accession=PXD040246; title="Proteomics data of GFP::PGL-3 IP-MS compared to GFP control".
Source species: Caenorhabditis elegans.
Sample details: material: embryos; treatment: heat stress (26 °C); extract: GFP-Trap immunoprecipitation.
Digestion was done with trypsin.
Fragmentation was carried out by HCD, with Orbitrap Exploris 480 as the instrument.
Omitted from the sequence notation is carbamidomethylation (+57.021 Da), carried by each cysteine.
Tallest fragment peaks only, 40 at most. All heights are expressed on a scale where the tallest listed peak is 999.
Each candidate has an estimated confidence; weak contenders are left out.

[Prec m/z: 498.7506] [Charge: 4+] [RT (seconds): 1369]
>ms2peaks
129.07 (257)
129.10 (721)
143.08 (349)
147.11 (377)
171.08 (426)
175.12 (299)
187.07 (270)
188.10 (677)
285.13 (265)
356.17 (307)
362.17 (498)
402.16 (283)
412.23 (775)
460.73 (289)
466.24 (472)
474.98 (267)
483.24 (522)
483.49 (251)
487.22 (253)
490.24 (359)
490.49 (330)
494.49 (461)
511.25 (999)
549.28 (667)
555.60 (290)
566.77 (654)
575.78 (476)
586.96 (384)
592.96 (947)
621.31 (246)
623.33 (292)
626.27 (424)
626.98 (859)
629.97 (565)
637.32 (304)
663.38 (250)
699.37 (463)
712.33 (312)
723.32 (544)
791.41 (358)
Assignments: 147.11 -> y1 +K, 412.23 -> y3 +HQ, 549.28 -> y4 +H, 791.41 -> y6 +EL, 460.73 -> y7(2+) +E, 511.25 -> y8(2+) +T, 575.78 -> y9(2+) +E, 592.96 -> y14(3+), 129.10 -> y1-H2O, 566.77 -> y9-H2O(2+), 188.10 -> a2, 494.49 -> precursor-NH3(4+)
Top hit: NTLRLDEETEELHHQK, 0.99
PTMs: none
Chemical formula: C83H134N26O31
Monoisotopic mass: 1990.9708 Da
Precursor mass error: +1.2 ppm
Explained intensity: 42%
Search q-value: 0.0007
Species: Caenorhabditis elegans
Observed mass: 1990.973 Da
Stretches of unproven order: N1-T2, L3-E7, E11-L12, H14-Q15